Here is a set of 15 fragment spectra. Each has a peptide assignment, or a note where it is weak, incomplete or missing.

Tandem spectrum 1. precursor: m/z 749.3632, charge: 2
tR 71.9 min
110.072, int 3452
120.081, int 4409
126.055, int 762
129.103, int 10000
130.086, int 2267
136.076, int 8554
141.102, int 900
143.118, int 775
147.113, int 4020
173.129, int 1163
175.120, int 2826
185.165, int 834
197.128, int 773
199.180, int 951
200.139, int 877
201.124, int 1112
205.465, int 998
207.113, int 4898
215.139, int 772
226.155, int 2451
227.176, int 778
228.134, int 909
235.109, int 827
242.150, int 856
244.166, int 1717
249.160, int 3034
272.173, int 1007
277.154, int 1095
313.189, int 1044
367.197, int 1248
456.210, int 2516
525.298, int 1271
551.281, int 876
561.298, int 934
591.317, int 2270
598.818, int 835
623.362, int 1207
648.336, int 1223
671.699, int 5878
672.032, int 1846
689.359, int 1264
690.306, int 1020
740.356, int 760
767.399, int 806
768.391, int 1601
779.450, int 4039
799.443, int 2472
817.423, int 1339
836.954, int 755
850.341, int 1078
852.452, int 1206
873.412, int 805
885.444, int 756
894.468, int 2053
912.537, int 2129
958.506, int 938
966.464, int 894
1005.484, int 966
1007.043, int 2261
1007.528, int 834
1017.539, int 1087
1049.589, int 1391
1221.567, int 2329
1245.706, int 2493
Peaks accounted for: 147.113 (y1) | 551.281 (y4) | 648.336 (y5) | 1005.484 (y8) | 1221.567 (y10) | 277.154 (b2) | 129.103 (y1-H2O) | 130.086 (y1-NH3) | 249.160 (a2) | 740.356 (p-H2O^2) | 120.081 (immonium F) | 136.076 (immonium Y)
Best match: LYSEDELPAE(cam)FK, 35%
Observed mass: 1496.712 Da

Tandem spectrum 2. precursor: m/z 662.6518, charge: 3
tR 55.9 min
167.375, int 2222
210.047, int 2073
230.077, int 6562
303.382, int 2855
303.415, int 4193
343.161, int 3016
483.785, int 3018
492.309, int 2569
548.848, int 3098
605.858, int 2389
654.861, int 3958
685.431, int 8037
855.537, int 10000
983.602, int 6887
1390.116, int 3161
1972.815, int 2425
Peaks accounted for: none made
Best match: no peptide assigned
Observed mass: 1984.934 Da

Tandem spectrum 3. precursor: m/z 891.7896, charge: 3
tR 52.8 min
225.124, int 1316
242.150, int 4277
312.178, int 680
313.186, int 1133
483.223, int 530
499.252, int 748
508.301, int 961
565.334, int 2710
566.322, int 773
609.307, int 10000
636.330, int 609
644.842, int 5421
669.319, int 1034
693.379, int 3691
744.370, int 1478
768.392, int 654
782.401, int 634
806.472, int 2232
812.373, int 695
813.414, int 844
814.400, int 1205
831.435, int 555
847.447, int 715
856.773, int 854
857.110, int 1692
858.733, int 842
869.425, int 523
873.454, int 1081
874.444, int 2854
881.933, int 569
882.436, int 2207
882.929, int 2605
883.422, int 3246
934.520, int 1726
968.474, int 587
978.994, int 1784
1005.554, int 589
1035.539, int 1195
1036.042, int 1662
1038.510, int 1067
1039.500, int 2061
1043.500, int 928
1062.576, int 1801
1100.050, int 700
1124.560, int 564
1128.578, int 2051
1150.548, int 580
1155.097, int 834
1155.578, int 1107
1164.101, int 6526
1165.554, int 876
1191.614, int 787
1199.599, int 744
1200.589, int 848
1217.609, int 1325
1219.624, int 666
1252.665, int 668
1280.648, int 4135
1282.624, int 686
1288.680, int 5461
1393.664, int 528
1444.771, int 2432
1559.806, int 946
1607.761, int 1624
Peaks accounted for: 312.178 (y2) | 508.301 (y4) | 693.379 (y6) | 806.472 (y7) | 934.520 (y8) | 1005.554 (y9) | 1062.576 (y10) | 1191.614 (y11) | 1288.680 (y12) | 644.842 (y12^2) | 1444.771 (y14) | 1559.806 (y15) | 1280.648 (y24^2) | 242.150 (b2) | 313.186 (b3) | 499.252 (b5) | 636.330 (y12-NH3^2) | 225.124 (b2-NH3) | 483.223 (internal PEGAQ)
Best match: IQAGEIGE(cam)MKDGVPEGAQLQGPVHR, 35%; or IQAGEIGEMK(cam)DGVPEGAQLQGPVHR, 20%; or IQAGEIGEM(cam)KDGVPEGAQLQGPVHR, 10%
Too few site-determining ions to place the modification firmly.
Observed mass: 2672.347 Da

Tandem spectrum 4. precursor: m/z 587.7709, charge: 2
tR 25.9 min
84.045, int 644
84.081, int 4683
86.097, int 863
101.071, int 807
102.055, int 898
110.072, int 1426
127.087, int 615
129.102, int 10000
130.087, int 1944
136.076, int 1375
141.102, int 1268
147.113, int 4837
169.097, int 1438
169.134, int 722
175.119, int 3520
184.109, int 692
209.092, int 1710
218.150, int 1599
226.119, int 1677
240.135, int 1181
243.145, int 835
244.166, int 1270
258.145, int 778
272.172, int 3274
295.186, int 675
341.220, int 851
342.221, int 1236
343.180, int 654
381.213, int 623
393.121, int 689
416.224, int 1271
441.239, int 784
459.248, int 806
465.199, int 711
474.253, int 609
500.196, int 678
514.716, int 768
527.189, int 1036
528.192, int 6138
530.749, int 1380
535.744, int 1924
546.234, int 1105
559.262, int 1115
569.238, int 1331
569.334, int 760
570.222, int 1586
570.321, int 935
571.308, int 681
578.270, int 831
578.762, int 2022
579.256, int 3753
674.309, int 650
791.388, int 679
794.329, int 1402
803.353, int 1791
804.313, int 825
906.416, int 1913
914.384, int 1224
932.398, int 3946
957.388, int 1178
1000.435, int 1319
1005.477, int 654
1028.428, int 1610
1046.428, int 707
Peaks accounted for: 147.113 (y1) | 218.150 (y2) | 381.213 (y3) | 803.353 (y7) | 932.398 (y8) | 530.749 (y9^2) | 243.145 (b2) | 794.329 (b7) | 957.388 (b8) | 1028.428 (b9) | 514.716 (b9^2) | 129.102 (y1-H2O) | 130.087 (y1-NH3) | 914.384 (y8-H2O) | 226.119 (b2-NH3) | 1000.435 (a9) | 578.762 (p-H2O^2) | 579.256 (p-NH3^2) | 84.045 (immonium E-H2O) | 84.081 (immonium K-NH3) | 102.055 (immonium E) | 136.076 (immonium Y)
Best match: NKEEAAEYAK, carrying a sodium ion in place of a proton (+21.982 Da) at an undetermined site, 90%
Protein: Small ribosomal subunit protein eS6 (RPS6, P62753)
Observed mass: 1173.527 Da

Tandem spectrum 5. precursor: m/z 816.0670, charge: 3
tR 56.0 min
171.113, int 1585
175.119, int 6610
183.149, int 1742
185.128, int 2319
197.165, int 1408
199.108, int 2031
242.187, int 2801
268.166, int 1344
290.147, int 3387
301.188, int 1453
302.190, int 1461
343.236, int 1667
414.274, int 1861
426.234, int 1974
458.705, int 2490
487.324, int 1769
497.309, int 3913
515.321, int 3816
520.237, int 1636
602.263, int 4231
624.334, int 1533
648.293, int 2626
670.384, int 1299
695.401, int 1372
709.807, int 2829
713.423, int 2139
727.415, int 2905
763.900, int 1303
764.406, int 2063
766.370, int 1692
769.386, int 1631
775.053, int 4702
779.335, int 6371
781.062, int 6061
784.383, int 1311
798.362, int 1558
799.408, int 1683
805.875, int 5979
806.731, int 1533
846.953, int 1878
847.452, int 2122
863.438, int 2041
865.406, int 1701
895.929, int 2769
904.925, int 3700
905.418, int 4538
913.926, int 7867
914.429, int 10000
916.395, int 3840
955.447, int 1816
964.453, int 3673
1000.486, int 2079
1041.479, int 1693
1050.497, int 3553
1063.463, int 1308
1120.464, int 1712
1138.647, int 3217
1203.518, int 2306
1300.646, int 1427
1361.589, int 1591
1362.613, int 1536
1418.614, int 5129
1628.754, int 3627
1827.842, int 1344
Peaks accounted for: 175.119 (y1) | 290.147 (y2) | 916.395 (y8) | 458.705 (y8^2) | 1063.463 (y9) | 1418.614 (y12) | 709.807 (y12^2) | 766.370 (y13^2) | 1628.754 (y14) | 1000.486 (y17^2) | 805.875 (y14-H2O^2)
Best match: LLGYNEKPINLQM(ox)FIGTADDR, carrying a sodium ion in place of a proton (+21.982 Da) at an undetermined site, 15%; or RLSVSESSHTESDSSPPMTVRR as its M+1 isotope, 10%
More than one sequence is compatible with the scan.
Observed mass: 2445.179 Da

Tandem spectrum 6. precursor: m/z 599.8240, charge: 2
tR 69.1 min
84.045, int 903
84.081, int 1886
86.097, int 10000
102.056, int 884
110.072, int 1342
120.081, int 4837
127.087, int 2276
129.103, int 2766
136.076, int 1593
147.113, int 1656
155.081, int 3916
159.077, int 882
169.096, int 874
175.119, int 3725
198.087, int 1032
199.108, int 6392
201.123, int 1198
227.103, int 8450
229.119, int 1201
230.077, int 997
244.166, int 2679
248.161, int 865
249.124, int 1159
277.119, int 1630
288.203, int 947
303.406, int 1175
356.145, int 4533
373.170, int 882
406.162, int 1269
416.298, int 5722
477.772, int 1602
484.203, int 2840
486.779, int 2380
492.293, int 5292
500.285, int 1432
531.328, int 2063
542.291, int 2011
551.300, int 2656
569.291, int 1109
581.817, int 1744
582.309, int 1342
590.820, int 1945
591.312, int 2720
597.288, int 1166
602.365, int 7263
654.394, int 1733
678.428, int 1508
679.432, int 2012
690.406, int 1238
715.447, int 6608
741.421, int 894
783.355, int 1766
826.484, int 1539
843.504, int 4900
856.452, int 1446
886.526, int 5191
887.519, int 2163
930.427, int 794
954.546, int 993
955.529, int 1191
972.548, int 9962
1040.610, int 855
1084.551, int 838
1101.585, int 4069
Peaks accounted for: 175.119 (y1) | 288.203 (y2) | 416.298 (y3) | 531.328 (y4) | 602.365 (y5) | 715.447 (y6) | 843.504 (y7) | 972.548 (y8) | 486.779 (y8^2) | 1101.585 (y9) | 551.300 (y9^2) | 227.103 (b2) | 356.145 (b3) | 484.203 (b4) | 597.288 (b5) | 783.355 (b7) | 826.484 (y7-NH3) | 954.546 (y8-H2O) | 955.529 (y8-NH3) | 477.772 (y8-H2O^2) | 542.291 (y9-H2O^2) | 199.108 (a2) | 569.291 (a5) | 590.820 (p-H2O^2) | 591.312 (p-NH3^2) | 84.045 (immonium E-H2O) | 84.081 (immonium K-NH3) | 86.097 (immonium L/I) | 102.056 (immonium E)
Best match: PEEQLADKLR, 99%
PTMs: none
Elemental formula: C51H87N15O18
Protein: Eukaryotic translation initiation factor 3 subunit J (EIF3J, O75822)
Observed mass: 1197.633 Da
Stretches of unproven order: none

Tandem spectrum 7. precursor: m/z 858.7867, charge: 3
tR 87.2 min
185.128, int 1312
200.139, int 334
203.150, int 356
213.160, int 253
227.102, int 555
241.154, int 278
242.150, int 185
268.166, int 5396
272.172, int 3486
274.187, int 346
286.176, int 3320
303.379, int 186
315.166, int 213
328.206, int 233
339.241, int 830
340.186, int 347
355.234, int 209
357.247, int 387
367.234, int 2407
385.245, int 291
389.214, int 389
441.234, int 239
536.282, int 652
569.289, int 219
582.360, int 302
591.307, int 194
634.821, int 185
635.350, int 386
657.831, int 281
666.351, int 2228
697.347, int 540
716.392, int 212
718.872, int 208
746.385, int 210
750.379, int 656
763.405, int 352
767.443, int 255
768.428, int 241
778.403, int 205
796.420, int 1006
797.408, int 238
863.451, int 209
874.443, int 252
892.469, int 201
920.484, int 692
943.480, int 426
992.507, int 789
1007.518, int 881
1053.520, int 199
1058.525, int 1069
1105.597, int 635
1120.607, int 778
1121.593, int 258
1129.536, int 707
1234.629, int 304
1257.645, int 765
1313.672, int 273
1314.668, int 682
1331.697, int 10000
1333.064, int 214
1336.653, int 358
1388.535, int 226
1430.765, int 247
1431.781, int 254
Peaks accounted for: 272.172 (y2) | 750.379 (y6) | 920.484 (y8) | 1007.518 (y9) | 1120.607 (y10) | 213.160 (b2) | 355.234 (b4) | 582.360 (b7) | 767.443 (b9) | 1336.653 (b17-H2O)
Best match: VLAAGGLGQGGGGGQSSVLSGISLYDPR as its M+1 isotope, 85%
PTMs: none
Elemental formula: C110H181N33O38
Protein: Zinc finger CCCH domain-containing protein 4 (ZC3H4, Q9UPT8)
Observed mass: 2573.338 Da (M+1 peak)
Stretches of unproven order: V1-L2, G5-L7, G8-Q9, G10-V18, G21-I22, S23-D26, P27-R28

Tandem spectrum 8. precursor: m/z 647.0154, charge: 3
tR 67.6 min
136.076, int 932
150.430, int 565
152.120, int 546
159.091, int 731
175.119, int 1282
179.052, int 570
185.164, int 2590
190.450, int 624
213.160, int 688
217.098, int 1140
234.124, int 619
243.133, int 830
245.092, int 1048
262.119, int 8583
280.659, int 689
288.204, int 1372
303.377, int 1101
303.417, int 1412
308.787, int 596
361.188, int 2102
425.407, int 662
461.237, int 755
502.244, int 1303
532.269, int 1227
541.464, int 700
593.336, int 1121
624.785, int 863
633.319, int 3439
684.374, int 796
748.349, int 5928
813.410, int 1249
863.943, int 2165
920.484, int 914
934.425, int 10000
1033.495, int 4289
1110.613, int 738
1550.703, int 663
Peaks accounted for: 175.119 (y1) | 288.204 (y2) | 593.336 (y5) | 1110.613 (y9) | 684.374 (y11^2) | 863.943 (y14^2) | 920.484 (y15^2) | 213.160 (b2) | 185.164 (a2)
Best match: VITEEEKNFK(cam)AFASLR, 55%; or VITEEE(cam)KNFKAFASLR, 5%
Too few site-determining ions to place the modification firmly.
Observed mass: 1938.024 Da

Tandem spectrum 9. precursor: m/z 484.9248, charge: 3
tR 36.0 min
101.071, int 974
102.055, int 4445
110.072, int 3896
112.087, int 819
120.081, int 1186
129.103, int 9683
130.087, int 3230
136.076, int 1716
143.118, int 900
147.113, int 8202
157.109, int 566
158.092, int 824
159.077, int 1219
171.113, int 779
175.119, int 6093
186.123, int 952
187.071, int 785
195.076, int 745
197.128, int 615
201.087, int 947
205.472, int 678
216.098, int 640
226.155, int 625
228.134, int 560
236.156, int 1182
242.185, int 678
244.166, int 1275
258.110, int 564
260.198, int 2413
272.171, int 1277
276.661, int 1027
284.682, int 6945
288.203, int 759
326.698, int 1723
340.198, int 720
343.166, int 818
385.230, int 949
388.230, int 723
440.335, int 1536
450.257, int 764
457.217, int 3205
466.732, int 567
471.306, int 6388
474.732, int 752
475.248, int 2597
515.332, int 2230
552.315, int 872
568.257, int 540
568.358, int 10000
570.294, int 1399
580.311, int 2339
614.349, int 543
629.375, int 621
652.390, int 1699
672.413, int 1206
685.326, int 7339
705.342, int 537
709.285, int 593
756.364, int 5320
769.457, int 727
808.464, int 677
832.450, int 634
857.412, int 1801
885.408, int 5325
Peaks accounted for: 175.119 (y1) | 471.306 (y4) | 236.156 (y4^2) | 568.358 (y5) | 284.682 (y5^2) | 457.217 (b3) | 570.294 (b4) | 685.326 (b5) | 343.166 (b5^2) | 756.364 (b6) | 885.408 (b7) | 157.109 (y1-H2O) | 158.092 (y1-NH3) | 340.198 (y6-H2O^2) | 857.412 (a7) | 159.077 (internal DA-CO) | 187.071 (internal DA) | 201.087 (internal AE) | 102.055 (immonium E) | 112.087 (immonium R-NH3)
Best match: RNE(cam)IDAEPPAKR, 65%; or (cam)-RNEIDAEPPAKR, 5%
Too few site-determining ions to place the modification firmly.
Observed mass: 1451.753 Da

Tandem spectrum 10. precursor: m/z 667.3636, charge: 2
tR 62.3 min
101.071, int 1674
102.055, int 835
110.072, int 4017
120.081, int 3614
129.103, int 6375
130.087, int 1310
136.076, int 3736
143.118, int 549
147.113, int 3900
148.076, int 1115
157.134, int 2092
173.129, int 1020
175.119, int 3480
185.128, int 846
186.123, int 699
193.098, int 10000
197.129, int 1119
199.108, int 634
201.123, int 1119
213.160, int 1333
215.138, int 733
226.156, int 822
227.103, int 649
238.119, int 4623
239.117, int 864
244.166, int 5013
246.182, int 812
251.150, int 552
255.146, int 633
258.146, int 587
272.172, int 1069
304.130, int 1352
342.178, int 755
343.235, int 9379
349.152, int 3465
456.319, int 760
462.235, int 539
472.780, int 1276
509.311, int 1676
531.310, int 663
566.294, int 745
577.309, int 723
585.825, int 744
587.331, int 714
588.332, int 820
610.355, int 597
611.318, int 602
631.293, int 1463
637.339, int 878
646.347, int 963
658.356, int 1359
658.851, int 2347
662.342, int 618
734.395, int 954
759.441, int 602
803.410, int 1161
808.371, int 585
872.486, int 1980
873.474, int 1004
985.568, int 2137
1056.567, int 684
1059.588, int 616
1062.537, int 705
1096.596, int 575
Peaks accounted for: 147.113 (y1) | 244.166 (y2) | 343.235 (y3) | 531.310 (y5) | 872.486 (y8) | 985.568 (y9) | 349.152 (b2) | 462.235 (b3) | 803.410 (b6) | 129.103 (y1-H2O) | 130.087 (y1-NH3) | 226.156 (y2-H2O) | 1096.596 (y10-NH3) | 193.098 (a1) | 658.356 (p-H2O^2) | 658.851 (p-NH3^2) | 173.129 (internal IS-CO) | 197.129 (internal VP) | 201.123 (internal IS) | 342.178 (internal INN) | 101.071 (immonium Q) | 136.076 (immonium Y)
Best match: (cam)-YQINNISTVPK, 75%
Observed mass: 1332.713 Da

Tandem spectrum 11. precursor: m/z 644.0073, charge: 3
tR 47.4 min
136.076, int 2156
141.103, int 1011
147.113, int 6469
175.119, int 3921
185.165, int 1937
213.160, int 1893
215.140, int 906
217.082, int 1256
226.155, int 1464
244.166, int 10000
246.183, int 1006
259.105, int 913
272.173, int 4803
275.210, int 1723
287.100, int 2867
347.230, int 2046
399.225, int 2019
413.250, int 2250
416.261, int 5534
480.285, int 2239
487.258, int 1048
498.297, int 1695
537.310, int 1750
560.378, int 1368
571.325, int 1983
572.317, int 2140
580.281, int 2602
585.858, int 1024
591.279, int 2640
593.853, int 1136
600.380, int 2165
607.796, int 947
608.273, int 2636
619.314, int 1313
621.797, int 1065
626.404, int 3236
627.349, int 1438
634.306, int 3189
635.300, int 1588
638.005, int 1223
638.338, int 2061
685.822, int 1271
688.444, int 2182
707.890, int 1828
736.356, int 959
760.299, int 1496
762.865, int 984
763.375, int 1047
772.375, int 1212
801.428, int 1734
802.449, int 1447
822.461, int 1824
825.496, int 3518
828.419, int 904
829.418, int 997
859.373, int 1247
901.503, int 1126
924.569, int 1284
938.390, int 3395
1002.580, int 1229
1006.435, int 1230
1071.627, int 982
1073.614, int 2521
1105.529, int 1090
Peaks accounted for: 147.113 (y1) | 275.210 (y2) | 560.378 (y5) | 688.444 (y6) | 825.496 (y7) | 413.250 (y7^2) | 924.569 (y8) | 1071.627 (y9) | 585.858 (y10^2) | 707.890 (y12^2) | 822.461 (y14^2) | 287.100 (b2) | 760.299 (b6) | 859.373 (b7) | 1006.435 (b8) | 1105.529 (b9) | 621.797 (b10^2) | 685.822 (b11^2) | 736.356 (b12^2) | 828.419 (b14^2) | 762.865 (b13-H2O^2) | 259.105 (a2) | 638.005 (p-H2O^3) | 638.338 (p-NH3^3)
Best match: (cam)-NDTKEDVFVHQTAIKK, 45%; or ND(cam)TKEDVFVHQTAIKK, 25%
Too few site-determining ions to place the modification firmly.
Observed mass: 1929.000 Da

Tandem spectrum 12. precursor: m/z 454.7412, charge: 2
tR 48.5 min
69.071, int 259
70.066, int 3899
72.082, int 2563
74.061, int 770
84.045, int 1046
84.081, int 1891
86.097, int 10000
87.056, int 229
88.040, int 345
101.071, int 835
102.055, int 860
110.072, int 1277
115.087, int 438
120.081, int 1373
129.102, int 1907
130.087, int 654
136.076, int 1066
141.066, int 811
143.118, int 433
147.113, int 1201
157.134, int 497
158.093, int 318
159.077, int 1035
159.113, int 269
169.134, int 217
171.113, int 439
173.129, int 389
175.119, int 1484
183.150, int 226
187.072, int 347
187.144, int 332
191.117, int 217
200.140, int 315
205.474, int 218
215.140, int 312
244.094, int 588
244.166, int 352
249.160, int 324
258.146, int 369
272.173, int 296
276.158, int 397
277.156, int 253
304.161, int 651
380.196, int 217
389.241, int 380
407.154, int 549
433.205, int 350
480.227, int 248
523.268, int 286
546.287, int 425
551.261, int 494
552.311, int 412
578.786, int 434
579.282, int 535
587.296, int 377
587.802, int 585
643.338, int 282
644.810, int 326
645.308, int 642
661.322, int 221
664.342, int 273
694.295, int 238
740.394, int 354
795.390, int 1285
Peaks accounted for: 147.113 (y1) | 276.158 (y2) | 389.241 (y3) | 552.311 (y4) | 795.390 (y6) | 171.113 (b2) | 129.102 (y1-H2O) | 130.087 (y1-NH3) | 258.146 (y2-H2O) | 143.118 (a2) | 84.045 (immonium E-H2O) | 84.081 (immonium K-NH3) | 86.097 (immonium L/I) | 102.055 (immonium E) | 136.076 (immonium Y)
Best match: IGE(cam)YLEK, 75%
Observed mass: 907.468 Da

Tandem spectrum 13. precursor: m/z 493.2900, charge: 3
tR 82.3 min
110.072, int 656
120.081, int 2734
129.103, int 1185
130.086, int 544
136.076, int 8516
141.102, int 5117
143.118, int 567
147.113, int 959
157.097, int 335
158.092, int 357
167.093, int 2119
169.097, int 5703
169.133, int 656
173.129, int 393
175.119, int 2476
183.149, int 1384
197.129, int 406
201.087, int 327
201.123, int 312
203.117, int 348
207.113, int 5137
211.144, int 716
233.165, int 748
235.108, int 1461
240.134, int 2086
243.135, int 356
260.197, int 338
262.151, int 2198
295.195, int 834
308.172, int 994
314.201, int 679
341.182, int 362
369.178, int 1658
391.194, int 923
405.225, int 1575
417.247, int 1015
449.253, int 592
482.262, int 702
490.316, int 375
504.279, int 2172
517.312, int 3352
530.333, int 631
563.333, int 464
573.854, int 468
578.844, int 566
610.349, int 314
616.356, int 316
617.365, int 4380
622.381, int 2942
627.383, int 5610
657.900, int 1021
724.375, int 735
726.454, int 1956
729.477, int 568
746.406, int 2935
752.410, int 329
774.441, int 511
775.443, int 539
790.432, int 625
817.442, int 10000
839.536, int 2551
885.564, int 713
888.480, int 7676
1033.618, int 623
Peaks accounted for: 175.119 (y1) | 417.247 (y3) | 530.333 (y4) | 627.383 (y5) | 726.454 (y6) | 839.536 (y7) | 1033.618 (y8) | 517.312 (y8^2) | 573.854 (y9^2) | 622.381 (y10^2) | 657.900 (y11^2) | 235.108 (b2) | 752.410 (b6) | 158.092 (y1-NH3) | 578.844 (b10-H2O^2) | 207.113 (a2) | 405.225 (internal PLH(cam)) | 110.072 (immonium H) | 136.076 (immonium Y)
Best match: YAPLH(cam)LVPLIER, 90%
PTMs: carbamidomethylation on H5
Elemental formula: C70H112N18O17
Observed mass: 1476.848 Da
Stretches of unproven order: I10-E11

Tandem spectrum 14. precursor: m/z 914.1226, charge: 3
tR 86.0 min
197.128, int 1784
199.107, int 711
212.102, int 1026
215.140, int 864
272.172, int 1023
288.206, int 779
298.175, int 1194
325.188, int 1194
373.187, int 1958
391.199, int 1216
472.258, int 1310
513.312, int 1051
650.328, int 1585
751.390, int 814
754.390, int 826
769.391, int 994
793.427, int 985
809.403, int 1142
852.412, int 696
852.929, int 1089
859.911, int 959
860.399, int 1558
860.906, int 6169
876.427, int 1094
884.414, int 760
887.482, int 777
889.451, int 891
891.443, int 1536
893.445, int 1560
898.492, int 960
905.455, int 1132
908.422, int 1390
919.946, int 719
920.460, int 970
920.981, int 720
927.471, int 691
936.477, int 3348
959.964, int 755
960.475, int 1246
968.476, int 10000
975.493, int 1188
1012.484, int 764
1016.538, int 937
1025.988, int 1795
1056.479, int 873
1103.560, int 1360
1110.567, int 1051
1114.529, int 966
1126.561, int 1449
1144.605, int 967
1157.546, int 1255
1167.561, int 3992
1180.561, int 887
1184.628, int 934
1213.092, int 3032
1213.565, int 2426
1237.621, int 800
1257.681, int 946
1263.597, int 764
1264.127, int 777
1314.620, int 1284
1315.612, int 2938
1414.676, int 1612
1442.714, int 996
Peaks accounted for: 288.206 (y2) | 513.312 (y4) | 876.427 (y7) | 1167.561 (y9) | 1314.620 (y10) | 891.443 (y14^2) | 919.946 (y15^2) | 968.476 (y16^2) | 1025.988 (y17^2) | 391.199 (b4) | 1114.529 (b20^2) | 1103.560 (y9-CH4SO) | 936.477 (y16-CH4SO^2) | 959.964 (y16-NH3^2) | 373.187 (b4-H2O) | 472.258 (b5-H2O)
Best match: AAFTVSLDPGPLEQFPH(cam)SM(ox)EPQLR, 40%
Observed mass: 2739.346 Da

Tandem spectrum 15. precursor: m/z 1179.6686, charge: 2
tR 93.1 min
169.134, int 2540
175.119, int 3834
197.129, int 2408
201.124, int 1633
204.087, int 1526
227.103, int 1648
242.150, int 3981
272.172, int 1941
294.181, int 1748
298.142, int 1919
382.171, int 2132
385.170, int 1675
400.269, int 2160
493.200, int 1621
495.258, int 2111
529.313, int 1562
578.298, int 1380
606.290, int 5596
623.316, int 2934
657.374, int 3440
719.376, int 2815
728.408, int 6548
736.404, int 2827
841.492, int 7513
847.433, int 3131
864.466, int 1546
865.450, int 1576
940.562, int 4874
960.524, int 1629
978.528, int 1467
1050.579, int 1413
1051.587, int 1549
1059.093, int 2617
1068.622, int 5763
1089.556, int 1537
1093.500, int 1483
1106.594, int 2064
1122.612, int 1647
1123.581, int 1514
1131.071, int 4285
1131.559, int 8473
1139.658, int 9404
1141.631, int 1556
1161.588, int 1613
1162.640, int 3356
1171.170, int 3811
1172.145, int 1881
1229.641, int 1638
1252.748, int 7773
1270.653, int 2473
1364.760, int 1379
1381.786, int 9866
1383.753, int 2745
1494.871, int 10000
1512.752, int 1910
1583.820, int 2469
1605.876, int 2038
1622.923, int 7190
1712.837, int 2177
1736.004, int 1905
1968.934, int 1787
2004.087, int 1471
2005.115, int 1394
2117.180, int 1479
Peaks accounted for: 400.269 (y3) | 529.313 (y4) | 657.374 (y5) | 728.408 (y6) | 841.492 (y7) | 940.562 (y8) | 1068.622 (y9) | 1139.658 (y10) | 1252.748 (y11) | 1381.786 (y12) | 1494.871 (y13) | 1622.923 (y14) | 1736.004 (y15) | 2004.087 (y18) | 2117.180 (y19) | 1059.093 (y19^2) | 242.150 (b2) | 623.316 (b6) | 736.404 (b7) | 864.466 (b8) | 1106.594 (b10) | 1051.587 (y9-NH3) | 1364.760 (y12-NH3) | 1050.579 (y19-NH3^2) | 606.290 (b6-NH3) | 719.376 (b7-NH3) | 847.433 (b8-NH3) | 960.524 (b9-NH3) | 1089.556 (b10-NH3) | 382.171 (internal LN(-nh3)GN)
Best match: LQLN(-nh3)GNLQLELAQVLAQERPK, 35%; or LQLNGN(-nh3)LQLELAQVLAQERPK, 35%
Too few site-determining ions to place the modification firmly.
Observed mass: 2357.323 Da

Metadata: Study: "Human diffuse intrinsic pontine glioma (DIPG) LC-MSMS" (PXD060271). The biological material was derived from Homo sapiens. Protease: trypsin. Which instrument and fragmentation? Q Exactive HF and HCD.